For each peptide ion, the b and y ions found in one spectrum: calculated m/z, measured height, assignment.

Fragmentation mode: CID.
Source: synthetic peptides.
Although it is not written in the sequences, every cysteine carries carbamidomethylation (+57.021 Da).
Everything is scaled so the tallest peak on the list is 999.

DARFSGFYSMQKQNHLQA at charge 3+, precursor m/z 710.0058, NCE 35
218.114 [62] [y2]
289.140 [4] [b5^2]
331.198 [46] [y3]
343.172 [30] [b3]
391.185 [30] [b7^2]
419.730 [8] [y7^2]
468.257 [94] [y4]
472.717 [82] [b8^2]
490.241 [49] [b4]
516.233 [106] [b9^2]
549.280 [128] [y9^2]
577.273 [108] [b5]
581.753 [90] [b10^2]
582.299 [119] [y5]
634.294 [178] [b6]
645.782 [196] [b11^2]
674.327 [701] [y11^2]
710.358 [6] [y6]
773.859 [75] [b13^2]
781.363 [202] [b7]
830.880 [172] [b14^2]
838.453 [139] [y7]
893.422 [72] [y15^2]
899.410 [537] [b15^2]
944.426 [160] [b8]
955.952 [999] [b16^2]
966.512 [58] [y8]
971.473 [119] [y16^2]
1006.992 [42] [y17^2]
1019.981 [67] [b17^2]
1031.458 [150] [b9]
1097.552 [28] [y9]
1162.499 [63] [b10]
1184.584 [27] [y10]
1290.557 [84] [b11]
1418.652 [5] [b12]

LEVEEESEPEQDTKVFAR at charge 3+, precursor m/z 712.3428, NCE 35
243.134 [76] [b2]
246.156 [1] [y2]
310.698 [3] [y5^2]
342.202 [26] [b3]
361.221 [15] [y6^2]
393.224 [7] [y3]
418.735 [9] [y7^2]
471.245 [26] [b4]
482.764 [18] [y8^2]
492.293 [11] [y4]
547.285 [7] [y9^2]
595.812 [284] [y10^2]
600.288 [30] [b5]
620.388 [8] [y5]
660.333 [95] [y11^2]
703.849 [243] [y12^2]
721.436 [7] [y6]
729.330 [33] [b6]
768.370 [239] [y13^2]
816.362 [29] [b7]
832.892 [344] [y14^2]
836.462 [6] [y7]
897.413 [458] [y15^2]
945.405 [43] [b8]
945.436 [43] [b16^2]
946.947 [999] [y16^2]
980.955 [4] [b17^2]
1011.469 [57] [y17^2]
1042.458 [3] [b9]
1093.564 [1] [y9]
1171.500 [3] [b10]
1190.616 [9] [y10]
1299.559 [2] [b11]
1406.691 [1] [y12]
1414.586 [3] [b12]
1515.633 [1] [b13]

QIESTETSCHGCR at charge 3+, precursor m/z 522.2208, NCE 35
168.078 [1] [y2^2]
175.119 [12] [y1]
196.589 [110] [y3^2]
242.150 [44] [b2]
265.119 [61] [y4^2]
335.150 [22] [y2]
345.134 [61] [y5^2]
371.193 [15] [b3]
388.650 [247] [y6^2]
392.171 [141] [y3]
439.174 [824] [y7^2]
458.225 [13] [b4]
503.695 [350] [y8^2]
529.230 [121] [y4]
554.219 [388] [y9^2]
559.272 [2] [b5]
587.246 [3] [b10^2]
597.735 [999] [y10^2]
615.756 [4] [b11^2]
662.256 [863] [y11^2]
688.315 [14] [b6]
689.261 [68] [y5]
695.772 [10] [b12^2]
718.798 [40] [y12^2]
776.293 [70] [y6]
789.362 [3] [b7]
876.395 [2] [b8]
877.340 [17] [y7]
1006.383 [1] [y8]
1036.425 [1] [b9]
1107.431 [1] [y9]
1194.463 [1] [y10]

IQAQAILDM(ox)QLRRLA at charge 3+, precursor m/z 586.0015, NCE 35
180.124 [1] [y3^2]
203.139 [1] [y2]
242.150 [89] [b2]
258.174 [1] [y4^2]
313.187 [25] [b3]
359.240 [2] [y3]
378.746 [2] [y6^2]
441.246 [9] [b4]
452.263 [35] [y7^2]
509.777 [35] [y8^2]
512.283 [13] [b5]
515.341 [6] [y4]
566.319 [69] [y9^2]
622.861 [94] [y10^2]
625.367 [8] [b6]
628.425 [1] [y5]
658.379 [90] [y11^2]
699.382 [2] [b12^2]
722.409 [201] [y12^2]
738.451 [5] [b7]
756.484 [2] [y6]
757.927 [999] [y13^2]
777.433 [3] [b13^2]
821.956 [165] [y14^2]
853.478 [3] [b8]
903.519 [3] [y7]
1000.513 [1] [b9]
1018.546 [1] [y8]

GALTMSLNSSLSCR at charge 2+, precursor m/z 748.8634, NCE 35
242.150 [27] [b3]
335.150 [170] [y2]
343.198 [175] [b4]
412.190 [27] [y7^2]
422.182 [920] [y3]
468.732 [22] [y8^2]
474.238 [127] [b5]
512.248 [39] [y9^2]
535.266 [324] [y4]
561.270 [100] [b6]
622.298 [499] [y5]
628.292 [408] [y11^2]
674.354 [302] [b7]
684.834 [240] [y12^2]
709.330 [603] [y6]
720.353 [266] [y13^2]
788.397 [130] [b8]
823.373 [834] [y7]
875.429 [215] [b9]
936.457 [378] [y8]
962.461 [101] [b10]
1023.489 [999] [y9]
1075.545 [231] [b11]
1154.529 [332] [y10]
1162.577 [97] [b12]
1255.577 [115] [y11]
1322.608 [91] [b13]
1368.661 [16] [y12]
1439.698 [3] [y13]

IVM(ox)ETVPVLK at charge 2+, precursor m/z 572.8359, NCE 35
213.160 [71] [b2]
260.197 [34] [y2]
278.197 [8] [y5^2]
359.265 [14] [y3]
360.195 [143] [b3]
393.242 [35] [y7^2]
456.318 [426] [y4]
466.760 [999] [y8^2]
489.238 [71] [b4]
516.294 [170] [y9^2]
555.386 [288] [y5]
590.285 [60] [b5]
656.434 [161] [y6]
689.354 [114] [b6]
785.477 [325] [y7]
786.407 [115] [b7]
885.475 [26] [b8]
932.512 [428] [y8]
998.559 [58] [b9]
1031.581 [18] [y9]

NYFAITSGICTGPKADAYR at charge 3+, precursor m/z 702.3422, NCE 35
262.627 [7] [y4^2]
278.114 [106] [b2]
298.145 [5] [y5^2]
338.182 [12] [y2]
362.193 [16] [y6^2]
409.219 [53] [y3]
425.182 [224] [b3]
439.230 [37] [y8^2]
489.754 [23] [y9^2]
496.219 [149] [b4]
524.246 [25] [y4]
569.769 [73] [y10^2]
595.283 [40] [y5]
609.303 [172] [b5]
626.311 [62] [y11^2]
654.822 [424] [y12^2]
710.351 [22] [b6]
723.378 [4] [y6]
748.862 [770] [y14^2]
791.390 [21] [b15^2]
797.383 [69] [b7]
805.404 [479] [y15^2]
820.431 [17] [y7]
840.922 [639] [y16^2]
854.404 [22] [b8]
877.453 [30] [y8]
914.457 [999] [y17^2]
965.954 [31] [b18^2]
967.488 [25] [b9]
978.500 [22] [y9]
995.988 [17] [y18^2]
1127.519 [9] [b10]
1138.531 [5] [y10]
1228.567 [8] [b11]
1285.588 [5] [b12]
1308.636 [7] [y12]
1395.669 [1] [y13]
1510.736 [2] [b14]

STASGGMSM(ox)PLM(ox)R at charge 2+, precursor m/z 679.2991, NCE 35
260.124 [15] [b3]
322.154 [52] [y2]
347.156 [26] [b4]
404.178 [63] [b5]
435.238 [28] [y3]
449.203 [194] [y7^2]
461.199 [125] [b6]
532.291 [999] [y4]
549.741 [148] [y10^2]
585.259 [443] [y11^2]
592.240 [248] [b7]
766.359 [525] [y6]
826.307 [333] [b9]
897.399 [156] [y7]
923.360 [62] [b10]
954.421 [185] [y8]
1011.442 [225] [y9]
1036.444 [103] [b11]
1098.474 [120] [y10]
1169.511 [22] [y11]
1183.479 [96] [b12]

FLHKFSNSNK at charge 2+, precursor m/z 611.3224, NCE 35
261.156 [25] [y2]
261.160 [25] [b2]
275.135 [11] [y5^2]
337.195 [3] [b5^2]
348.188 [16] [y3]
398.219 [231] [b3]
412.717 [24] [y7^2]
437.732 [9] [b7^2]
462.231 [42] [y4]
481.246 [999] [y8^2]
481.248 [999] [b8^2]
526.314 [166] [b4]
537.788 [66] [y9^2]
538.270 [120] [b9^2]
549.263 [177] [y5]
673.382 [82] [b5]
696.331 [446] [y6]
760.414 [23] [b6]
824.426 [306] [y7]
874.457 [26] [b7]
961.485 [153] [y8]
961.489 [153] [b8]
1074.569 [21] [y9]
1075.532 [40] [b9]

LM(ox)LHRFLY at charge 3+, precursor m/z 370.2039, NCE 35
182.081 [393] [y1]
256.138 [55] [b4^2]
261.127 [70] [b2]
295.165 [51] [y2]
334.189 [118] [b5^2]
374.211 [5] [b3]
407.723 [555] [b6^2]
424.742 [457] [y6^2]
442.234 [32] [y3]
464.265 [999] [b7^2]
498.260 [906] [y7^2]
511.270 [14] [b4]
598.335 [46] [y4]
667.371 [33] [b5]
735.394 [14] [y5]
814.439 [19] [b6]
848.478 [1] [y6]